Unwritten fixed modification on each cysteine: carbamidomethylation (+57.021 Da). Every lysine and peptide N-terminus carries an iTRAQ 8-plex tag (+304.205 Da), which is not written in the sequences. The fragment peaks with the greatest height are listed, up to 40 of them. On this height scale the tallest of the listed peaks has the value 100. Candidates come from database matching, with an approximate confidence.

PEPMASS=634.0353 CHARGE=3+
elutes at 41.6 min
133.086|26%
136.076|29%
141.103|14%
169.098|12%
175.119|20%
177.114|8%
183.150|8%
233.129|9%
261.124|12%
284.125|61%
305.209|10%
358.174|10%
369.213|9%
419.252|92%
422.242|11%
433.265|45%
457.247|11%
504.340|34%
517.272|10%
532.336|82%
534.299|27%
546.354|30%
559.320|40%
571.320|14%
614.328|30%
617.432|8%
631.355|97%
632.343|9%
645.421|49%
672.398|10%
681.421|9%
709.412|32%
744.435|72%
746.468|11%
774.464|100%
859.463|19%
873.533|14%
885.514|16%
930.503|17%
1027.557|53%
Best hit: NLLEVPADLPPYVR
Confidence: 90%
Alternative assignments: none close
Modified residues: only the fixed ones; Calculated monoisotopic mass: 1899.0773 Da; Error: +3.6 ppm; Intensity explained: 77%; Backbone bonds with an ion: 11 of 13; Protein match: Trophoblast glycoprotein (Tpbg, Q9Z0L0); Organism: Mus musculus
Assigned peaks:
136.076 immonium Y
141.103 internal PA-CO
169.098 internal PA
175.119 y1
233.129 internal PY-CO
261.124 internal PY
284.125 internal PAD
305.209 cleaved tag
358.174 internal PPY
419.252 b1
457.247 y8-NH3²⁺
504.340 a2
517.272 y4-NH3
532.336 b2
534.299 y4
614.328 y5-NH3
617.432 a3
631.355 y5
645.421 b3
744.435 y6
746.468 a4
774.464 b4
859.463 y7
873.533 b5
930.503 y8
1027.557 y9
Likely interfering peptide: QIYPPINVLPSLSR, charge 3, m/z 634.37; its peaks: b2 546.354, y5 559.320, y6 672.398, b3 709.412, y8 885.514

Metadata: The sample under study is from Mus musculus. Sample conditions: material: cultured fibroblast cells; time: 24 h treatment; medium: DMEM with 10% fetal bovine serum; mixed in run: normal NIH-3T3 and Ras-transformed NIH-3T3 cells treated with vehicle (DMSO), geldanamycin, PU-H71 or pochoxime A. Cleavage enzyme: trypsin. Acquisition instrument: TripleTOF 5600.